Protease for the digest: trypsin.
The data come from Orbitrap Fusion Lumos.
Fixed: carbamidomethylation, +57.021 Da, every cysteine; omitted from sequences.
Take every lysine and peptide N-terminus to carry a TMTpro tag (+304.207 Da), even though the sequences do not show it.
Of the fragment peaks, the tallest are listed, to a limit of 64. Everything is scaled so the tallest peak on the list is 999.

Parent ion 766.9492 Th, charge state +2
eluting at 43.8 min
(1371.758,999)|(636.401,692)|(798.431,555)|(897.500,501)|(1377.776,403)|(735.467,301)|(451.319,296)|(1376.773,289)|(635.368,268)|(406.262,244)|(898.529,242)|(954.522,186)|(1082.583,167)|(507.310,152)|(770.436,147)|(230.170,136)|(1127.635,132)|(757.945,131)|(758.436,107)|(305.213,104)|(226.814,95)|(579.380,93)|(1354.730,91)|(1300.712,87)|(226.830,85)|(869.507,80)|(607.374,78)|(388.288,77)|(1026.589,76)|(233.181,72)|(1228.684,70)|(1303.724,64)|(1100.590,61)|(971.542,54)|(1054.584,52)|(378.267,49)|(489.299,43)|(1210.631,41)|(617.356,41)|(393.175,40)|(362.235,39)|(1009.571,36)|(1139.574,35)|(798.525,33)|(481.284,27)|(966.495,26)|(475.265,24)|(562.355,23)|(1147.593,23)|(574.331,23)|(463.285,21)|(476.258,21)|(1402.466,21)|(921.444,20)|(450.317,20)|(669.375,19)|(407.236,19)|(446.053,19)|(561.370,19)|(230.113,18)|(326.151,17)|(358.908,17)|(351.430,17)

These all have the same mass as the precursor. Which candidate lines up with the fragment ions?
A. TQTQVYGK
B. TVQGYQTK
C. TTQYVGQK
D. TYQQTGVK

Candidate C, TTQYVGQK.

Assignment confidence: 0.99
Peak assignments: 636.401: y3; 798.431: b4; 897.500: b5; 735.467: y4; 451.319: y1; 635.368: b3; 406.262: b1; 898.529: y5; 954.522: b6; 1082.583: b7; 507.310: b2; 770.436: a4; 1127.635: y7; 757.945: precursor-H2O++; 758.436: precursor-NH3++; 305.213: whole tag; 579.380: y2; 869.507: a5; 607.374: a3; 1026.589: y6; 1054.584: a7; 378.267: a1; 489.299: b2-H2O; 617.356: b3-H2O; 393.175: int TQY; 1009.571: y6-NH3; 562.355: y2-NH3; 561.370: y2-H2O; 230.113: int TQ